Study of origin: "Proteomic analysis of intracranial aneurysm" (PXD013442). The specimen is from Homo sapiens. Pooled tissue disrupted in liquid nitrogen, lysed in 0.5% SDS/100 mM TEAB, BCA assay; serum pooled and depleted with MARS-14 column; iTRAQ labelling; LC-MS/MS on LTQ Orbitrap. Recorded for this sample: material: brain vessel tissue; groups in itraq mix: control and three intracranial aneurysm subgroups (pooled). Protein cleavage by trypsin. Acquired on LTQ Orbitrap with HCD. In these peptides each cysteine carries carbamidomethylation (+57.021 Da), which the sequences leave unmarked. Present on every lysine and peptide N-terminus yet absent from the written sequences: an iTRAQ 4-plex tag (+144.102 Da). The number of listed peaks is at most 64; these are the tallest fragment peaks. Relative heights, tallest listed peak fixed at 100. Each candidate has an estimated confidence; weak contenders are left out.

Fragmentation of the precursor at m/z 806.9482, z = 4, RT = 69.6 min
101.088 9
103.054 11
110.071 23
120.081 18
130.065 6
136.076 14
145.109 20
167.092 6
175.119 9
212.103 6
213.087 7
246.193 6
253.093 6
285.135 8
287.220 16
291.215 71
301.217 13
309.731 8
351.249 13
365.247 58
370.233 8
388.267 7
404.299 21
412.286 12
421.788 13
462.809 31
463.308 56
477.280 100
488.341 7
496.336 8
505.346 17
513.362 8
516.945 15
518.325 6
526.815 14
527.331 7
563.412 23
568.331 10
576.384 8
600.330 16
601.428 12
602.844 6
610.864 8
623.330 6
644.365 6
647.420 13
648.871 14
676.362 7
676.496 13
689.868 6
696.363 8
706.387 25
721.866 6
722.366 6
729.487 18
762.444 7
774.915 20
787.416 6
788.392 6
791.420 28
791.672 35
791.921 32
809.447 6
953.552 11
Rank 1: KAIQLTYNPDESSKPNMIDAATLK (probable)
Modifications: only the fixed ones
Chemical formula: C131[13C]12H238N34[15N]4O43S
Precursor error: +0.8 ppm
Backbone bonds with an ion: 11 of 23
Taxon: Homo sapiens
Observed mass: 3223.764 Da
Peptide ends: one end was not made by the enzyme
Peak identities: 291.22 -> y1, 404.30 -> y2, 505.35 -> y3, 576.38 -> y4, 647.42 -> y5, 762.44 -> y6, 488.34 -> b2, 601.43 -> b3, 301.22 -> b3^2, 729.49 -> b4, 365.25 -> b4^2, 421.79 -> b5^2, 610.86 -> b8^2, 600.33 -> y10-H2O^2, 463.31 -> b6-H2O^2, 788.39 -> internal-PDESSK, 136.08 -> Y immonium, 145.11 -> intact tag